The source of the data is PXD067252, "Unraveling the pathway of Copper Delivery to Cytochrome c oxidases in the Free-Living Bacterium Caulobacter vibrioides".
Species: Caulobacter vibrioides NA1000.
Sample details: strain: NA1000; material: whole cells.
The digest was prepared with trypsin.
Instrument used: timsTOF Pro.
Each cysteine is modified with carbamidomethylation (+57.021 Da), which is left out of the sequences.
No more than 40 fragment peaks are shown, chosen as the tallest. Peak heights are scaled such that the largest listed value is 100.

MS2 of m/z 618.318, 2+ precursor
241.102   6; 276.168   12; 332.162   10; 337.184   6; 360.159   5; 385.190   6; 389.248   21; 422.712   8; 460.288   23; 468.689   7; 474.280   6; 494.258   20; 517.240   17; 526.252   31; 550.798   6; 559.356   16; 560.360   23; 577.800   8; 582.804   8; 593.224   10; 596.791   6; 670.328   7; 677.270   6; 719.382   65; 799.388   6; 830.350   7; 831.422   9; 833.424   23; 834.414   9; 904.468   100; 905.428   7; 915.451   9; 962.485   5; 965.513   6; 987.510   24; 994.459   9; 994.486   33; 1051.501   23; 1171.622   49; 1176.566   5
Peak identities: {"y2 +TR": 276.168, "y3 +I": 389.248, "y4 +A": 460.288, "y5 +V": 559.356, "y6 +C": 719.382, "y7 +N": 833.424, "y8 +A": 904.468, "y9 +M(+15.99)": 1051.501, "y9++": 526.252, "y10++ +L": 582.804, "b3 +ALM(+15.99)": 332.162, "b5 +AN": 517.240, "b6 +C": 677.270, "y10-CH4SO++": 550.798, "b4-H2O": 385.190, "b8-NH3": 830.350}
What it could be:
- ALM(+15.99)ANCVAITR	0.99
PTMs: oxidation on M3
Theoretical neutral mass: 1234.6162 Da
Intensity explained: 57%
Backbone bonds with an ion: 9 of 10
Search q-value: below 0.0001